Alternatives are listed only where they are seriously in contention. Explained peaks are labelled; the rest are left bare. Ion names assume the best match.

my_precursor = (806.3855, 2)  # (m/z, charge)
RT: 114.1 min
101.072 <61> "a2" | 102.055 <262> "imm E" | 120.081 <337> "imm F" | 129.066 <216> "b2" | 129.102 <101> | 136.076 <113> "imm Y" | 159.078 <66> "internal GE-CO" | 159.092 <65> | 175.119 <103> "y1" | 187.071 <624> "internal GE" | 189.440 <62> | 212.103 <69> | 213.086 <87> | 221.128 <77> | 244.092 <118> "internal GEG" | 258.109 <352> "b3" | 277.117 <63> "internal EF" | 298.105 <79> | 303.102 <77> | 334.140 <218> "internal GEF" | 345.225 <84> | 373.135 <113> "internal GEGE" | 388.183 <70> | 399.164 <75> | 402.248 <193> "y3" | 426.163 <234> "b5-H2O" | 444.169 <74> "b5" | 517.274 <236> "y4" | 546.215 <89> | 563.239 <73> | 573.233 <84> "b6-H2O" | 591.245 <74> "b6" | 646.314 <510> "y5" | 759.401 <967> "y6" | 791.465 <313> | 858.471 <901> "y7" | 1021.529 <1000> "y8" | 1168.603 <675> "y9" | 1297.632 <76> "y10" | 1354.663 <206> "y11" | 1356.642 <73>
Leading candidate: AGEGEFYVLEDNLR (near certain)
Monoisotopic mass: 1610.7577 Da | Precursor mass error: -0.7 ppm | Explained intensity: 85% | Measured neutral mass: 1610.756 Da | Order not fixed by the main ion series: A1-G2, N12-L13

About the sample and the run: Protease used: trypsin. Spectra were recorded on Q Exactive HF using HCD fragmentation.